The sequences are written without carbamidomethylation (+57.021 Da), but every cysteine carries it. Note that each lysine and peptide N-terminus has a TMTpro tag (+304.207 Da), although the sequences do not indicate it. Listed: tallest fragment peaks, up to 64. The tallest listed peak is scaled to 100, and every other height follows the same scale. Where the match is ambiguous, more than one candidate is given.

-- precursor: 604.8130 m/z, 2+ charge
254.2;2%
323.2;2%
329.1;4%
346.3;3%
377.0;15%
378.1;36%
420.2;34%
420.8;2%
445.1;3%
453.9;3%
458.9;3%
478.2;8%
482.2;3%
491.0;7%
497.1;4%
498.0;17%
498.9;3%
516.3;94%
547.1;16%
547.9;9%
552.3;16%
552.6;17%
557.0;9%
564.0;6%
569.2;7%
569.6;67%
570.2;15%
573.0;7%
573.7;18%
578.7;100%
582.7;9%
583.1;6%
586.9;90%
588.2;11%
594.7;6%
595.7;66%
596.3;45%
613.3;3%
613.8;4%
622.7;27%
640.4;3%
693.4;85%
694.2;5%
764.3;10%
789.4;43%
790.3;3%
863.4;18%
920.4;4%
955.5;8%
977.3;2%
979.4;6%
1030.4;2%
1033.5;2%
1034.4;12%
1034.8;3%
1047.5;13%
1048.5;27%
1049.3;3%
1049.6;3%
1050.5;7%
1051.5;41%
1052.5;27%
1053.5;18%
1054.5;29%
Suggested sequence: DGTDAVGNR 99%
PTMs: only the fixed ones
Formula: C42[13C]7H82N14[15N]2O19
Calculated mass: 1207.6118 Da
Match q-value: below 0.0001
Source protein: Protein RecA (recA, A0A291QH82)
Residues: 233-241
Taxon: Streptomyces formicae
Measured neutral mass: 1207.611 Da
Order not fixed by the main ion series: G2-D4
Annotated peaks: y3-NH3+ at 329.1; y3+ at 346.3; b1+ at 420.2; y5+ at 516.3; precursor-H2O++ at 595.7; y6-H2O+ at 613.3; b4+ at 693.4; b4+ isotope at 694.2; b5+ at 764.3; y8+ at 789.4; y8+ isotope at 790.3; b6+ at 863.4; b7+ at 920.4; b8+ at 1034.4

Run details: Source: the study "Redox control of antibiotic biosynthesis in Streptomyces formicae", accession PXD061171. Sample origin: Streptomyces formicae. Sample conditions: material: whole-cell biomass; medium: SFM agar; time: 5 days growth. The digest was prepared with trypsin. Fragmentation was carried out by CID, with Orbitrap Eclipse as the instrument. Expect fragment mass errors of up to 0.5 m/z.